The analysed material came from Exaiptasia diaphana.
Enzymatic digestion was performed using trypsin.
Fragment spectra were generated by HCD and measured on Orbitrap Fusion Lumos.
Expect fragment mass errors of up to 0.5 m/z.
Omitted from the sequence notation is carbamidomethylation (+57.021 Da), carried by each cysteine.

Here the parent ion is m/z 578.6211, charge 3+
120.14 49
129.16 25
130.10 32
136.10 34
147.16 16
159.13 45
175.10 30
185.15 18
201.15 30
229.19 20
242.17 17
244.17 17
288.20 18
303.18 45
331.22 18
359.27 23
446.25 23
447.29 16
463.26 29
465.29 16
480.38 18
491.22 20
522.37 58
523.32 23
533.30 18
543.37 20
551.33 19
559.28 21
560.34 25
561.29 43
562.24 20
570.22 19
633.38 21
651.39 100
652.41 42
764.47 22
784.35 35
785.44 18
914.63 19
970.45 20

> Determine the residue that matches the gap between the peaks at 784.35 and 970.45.
Observed difference: 186.10. Matching residue: tryptophan (W). Residue mass: 186.08.

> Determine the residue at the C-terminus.
That is arginine (R).

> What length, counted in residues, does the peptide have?
Residue count: 15.

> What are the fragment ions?
175.10  y1 +R
288.20  y2 +L
359.27  y3 +A
522.37  y4 +Y
651.39  y5 +E
764.47  y6 +I
185.15  b2 +SP
784.35  b8
970.45  b9 +W
633.38  y5-H2O
533.30  y8++ or b10-H2O++
136.10  Imm-Y
159.13  Imm-W
652.41  y5 13C
785.44  b8 13C

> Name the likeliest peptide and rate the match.
SPVQEAGDWIEYALR
ID confidence: high, 99%
Alternative assignments: none